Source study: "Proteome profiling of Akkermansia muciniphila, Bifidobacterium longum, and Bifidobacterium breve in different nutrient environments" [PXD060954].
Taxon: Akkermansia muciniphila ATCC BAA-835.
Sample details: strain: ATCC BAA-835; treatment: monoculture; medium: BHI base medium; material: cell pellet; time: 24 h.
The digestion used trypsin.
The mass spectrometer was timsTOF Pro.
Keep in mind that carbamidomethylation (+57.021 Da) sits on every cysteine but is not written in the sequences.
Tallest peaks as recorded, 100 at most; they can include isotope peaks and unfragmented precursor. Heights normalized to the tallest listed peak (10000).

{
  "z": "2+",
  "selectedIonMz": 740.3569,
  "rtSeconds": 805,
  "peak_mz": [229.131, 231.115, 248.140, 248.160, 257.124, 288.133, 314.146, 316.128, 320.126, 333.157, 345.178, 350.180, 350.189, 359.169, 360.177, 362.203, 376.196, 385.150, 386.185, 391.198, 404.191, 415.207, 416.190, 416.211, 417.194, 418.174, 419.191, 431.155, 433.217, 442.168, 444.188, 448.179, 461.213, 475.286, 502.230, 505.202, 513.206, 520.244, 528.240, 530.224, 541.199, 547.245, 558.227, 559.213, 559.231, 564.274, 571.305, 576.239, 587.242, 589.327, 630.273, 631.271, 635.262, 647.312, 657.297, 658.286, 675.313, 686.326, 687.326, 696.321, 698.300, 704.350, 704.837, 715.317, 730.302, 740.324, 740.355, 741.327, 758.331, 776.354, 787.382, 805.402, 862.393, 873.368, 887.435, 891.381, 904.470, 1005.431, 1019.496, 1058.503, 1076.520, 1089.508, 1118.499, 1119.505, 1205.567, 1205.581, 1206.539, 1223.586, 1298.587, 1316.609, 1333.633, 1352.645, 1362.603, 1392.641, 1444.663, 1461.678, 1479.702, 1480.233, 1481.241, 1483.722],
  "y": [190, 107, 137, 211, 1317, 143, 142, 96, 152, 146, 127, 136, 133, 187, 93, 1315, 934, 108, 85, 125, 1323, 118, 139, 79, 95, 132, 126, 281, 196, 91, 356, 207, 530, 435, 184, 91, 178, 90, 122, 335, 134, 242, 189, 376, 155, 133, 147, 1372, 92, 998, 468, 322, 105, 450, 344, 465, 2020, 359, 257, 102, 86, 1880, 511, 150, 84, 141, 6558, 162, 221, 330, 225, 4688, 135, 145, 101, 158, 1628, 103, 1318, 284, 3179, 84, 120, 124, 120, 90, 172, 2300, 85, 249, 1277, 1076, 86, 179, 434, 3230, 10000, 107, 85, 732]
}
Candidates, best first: {"AGQFGDVTDNINTK": 0.99}
Modifications: none
Mass error: -0.6 ppm
Matched intensity: 78%
Bond coverage: 11 of 13
Taxon: Akkermansia muciniphila
Precursor neutral mass: 1478.699 Da
Order not shown by the fragments: G2-Q3, T13-K14
Explained peaks: 229.131 -> a_3 | 248.160 -> y_2 | 257.124 -> b_3 | 320.126 -> internal-FGD | 333.157 -> internal-GQF | 345.178 -> y_3-NH3 | 362.203 -> y_3 | 376.196 -> a_4 | 386.185 -> b_4-H2O | 404.191 -> b_4 | 419.191 -> internal-FGDV | 433.217 -> a_5 | 444.188 -> b_5-NH3 | 448.179 -> internal-QFGD | 461.213 -> b_5 | 475.286 -> y_4 | 558.227 -> b_6-H2O | 559.213 -> b_6-NH3 | 576.239 -> b_6 | 589.327 -> y_5 | 647.312 -> a_7 | 657.297 -> b_7-H2O | 658.286 -> b_7-NH3 | 675.313 -> b_7 | 696.321 -> y_13-NH3(2+) | 704.350 -> y_6 | 704.837 -> y_13(2+) | 740.355 -> prec(2+) | 776.354 -> b_8 | 805.402 -> y_7 | 873.368 -> b_9-H2O | 891.381 -> b_9 | 904.470 -> y_8 | 1005.431 -> b_10 | 1019.496 -> y_9 | 1058.503 -> y_10-H2O | 1076.520 -> y_10 | 1118.499 -> b_11 | 1119.505 -> b_11 isotope | 1205.567 -> y_11-H2O | 1223.586 -> y_11 | 1333.633 -> y_12-H2O | 1479.702 -> prec